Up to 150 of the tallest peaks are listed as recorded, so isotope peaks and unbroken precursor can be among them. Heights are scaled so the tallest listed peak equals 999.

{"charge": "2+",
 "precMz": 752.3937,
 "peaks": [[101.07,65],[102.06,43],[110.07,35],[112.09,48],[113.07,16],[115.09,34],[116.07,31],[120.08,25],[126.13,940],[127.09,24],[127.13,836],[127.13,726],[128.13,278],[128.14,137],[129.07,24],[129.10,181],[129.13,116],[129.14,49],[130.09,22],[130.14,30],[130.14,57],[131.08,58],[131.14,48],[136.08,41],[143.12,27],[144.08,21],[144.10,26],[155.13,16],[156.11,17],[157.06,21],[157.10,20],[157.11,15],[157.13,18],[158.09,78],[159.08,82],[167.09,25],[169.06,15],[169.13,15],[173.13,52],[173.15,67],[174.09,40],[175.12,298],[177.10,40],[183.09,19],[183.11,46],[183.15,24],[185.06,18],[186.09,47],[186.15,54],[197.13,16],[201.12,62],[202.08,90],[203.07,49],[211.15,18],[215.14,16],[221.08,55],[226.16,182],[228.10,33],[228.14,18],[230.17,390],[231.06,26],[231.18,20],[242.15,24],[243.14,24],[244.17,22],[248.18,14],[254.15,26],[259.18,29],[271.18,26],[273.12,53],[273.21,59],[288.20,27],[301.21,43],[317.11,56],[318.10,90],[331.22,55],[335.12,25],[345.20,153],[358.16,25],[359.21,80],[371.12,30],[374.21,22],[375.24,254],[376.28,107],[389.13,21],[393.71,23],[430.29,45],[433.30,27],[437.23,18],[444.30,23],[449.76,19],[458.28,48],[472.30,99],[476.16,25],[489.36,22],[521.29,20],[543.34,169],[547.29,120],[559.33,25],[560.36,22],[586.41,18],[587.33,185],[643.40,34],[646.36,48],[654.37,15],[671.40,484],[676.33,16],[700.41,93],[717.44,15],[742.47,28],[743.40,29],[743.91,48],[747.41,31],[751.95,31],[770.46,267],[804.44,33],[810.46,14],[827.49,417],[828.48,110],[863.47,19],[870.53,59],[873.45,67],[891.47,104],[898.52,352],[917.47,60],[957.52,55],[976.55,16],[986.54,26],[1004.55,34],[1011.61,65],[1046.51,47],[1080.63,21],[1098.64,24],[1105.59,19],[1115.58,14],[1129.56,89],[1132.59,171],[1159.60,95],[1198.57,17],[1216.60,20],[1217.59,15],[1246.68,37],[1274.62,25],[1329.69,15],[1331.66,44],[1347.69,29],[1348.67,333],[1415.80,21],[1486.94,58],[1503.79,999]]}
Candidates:
1. [+229.1629]-DLELQEGDSLR - 99%
Formula: C60[13C]4H107N16[15N]O24; Theoretical neutral mass: 1502.7779 Da; Mass error: -3.4 ppm; Residues whose order the peaks leave open: G7-D8
Marked peaks:
mz,ion
175.12,y1
288.20,y2
375.24,y3
547.29,y5
676.33,y6
917.47,y8
1046.51,y9
1159.60,y10
345.20,b1
458.28,b2
587.33,b3
700.41,b4
828.48,b5
957.52,b6
1129.56,b8
1216.60,b9
1329.69,b10
157.11,y1-H2O
158.09,y1-NH3
271.18,y2-NH3
810.46,b5-H2O
1198.57,b9-H2O
430.29,a2
559.33,a3
743.40,precursor-H2O++
1503.79,precursor
389.13,EGDS internal
101.07,imm. Q
102.06,imm. E
112.09,imm. R-NH3
230.17,tag ion
126.13,reporter
127.13,reporter
127.13,reporter
128.13,reporter
128.14,reporter
129.13,reporter
129.14,reporter
130.14,reporter
130.14,reporter
131.14,reporter
231.18,tag ion 13C

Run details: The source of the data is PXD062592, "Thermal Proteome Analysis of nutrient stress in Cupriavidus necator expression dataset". In terms of species, the sample is from Cupriavidus necator H16. Cells lysed in urea or heated over a 30–100 °C gradient then lysed; tryptic digestion, TMT-10plex labelling for thermal profiling; nano-LC C18, 300 min gradient; Q Exactive positive mode, top-12 DDA HCD; MaxQuant search. Digestion: trypsin. Spectra from Q Exactive. Where isotope peaks gave a fragment's charge, it was converted to its singly charged m/z.